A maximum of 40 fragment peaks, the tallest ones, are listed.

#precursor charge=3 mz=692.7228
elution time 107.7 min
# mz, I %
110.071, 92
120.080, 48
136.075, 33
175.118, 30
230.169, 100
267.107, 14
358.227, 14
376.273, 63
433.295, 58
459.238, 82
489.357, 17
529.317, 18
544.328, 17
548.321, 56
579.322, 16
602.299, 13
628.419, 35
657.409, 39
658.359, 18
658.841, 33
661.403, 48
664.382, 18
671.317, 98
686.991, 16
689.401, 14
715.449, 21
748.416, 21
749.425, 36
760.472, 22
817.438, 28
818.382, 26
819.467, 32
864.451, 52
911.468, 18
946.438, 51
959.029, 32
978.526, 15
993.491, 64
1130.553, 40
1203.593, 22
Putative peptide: [TMT6plex]-QSVLC[Carbamidomethyl]GSQNIVLN[Deamidated]GK[TMT6plex] - very strong
Modified residues: a TMT 6/10/11-plex tag on the N-terminus, carbamidomethylation on C5, deamidation on N13 and a TMT 6/10/11-plex tag on K15
Chemical formula: C83[13C]8H156N22[15N]2O28S
Mass error: +0.7 ppm
Backbone bonds with an ion: 10 of 14
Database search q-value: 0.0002
Observed mass: 2075.147 Da
Order taken from the database: S2-V3, G6-N9
Fragment matches:
230.169,whole tag
376.273,y_1
433.295,y_2
548.321,y_3
661.403,y_4
657.409,b_4
817.438,b_5
760.472,y_5
1203.593,b_9
544.328,b_3
358.227,b_1

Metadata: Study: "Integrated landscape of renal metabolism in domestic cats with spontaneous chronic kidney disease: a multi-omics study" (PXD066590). Biological source: Felis catus. Sample conditions: material: kidney cortex. The proteins had been digested by trypsin. Instrument used: Orbitrap Fusion Lumos.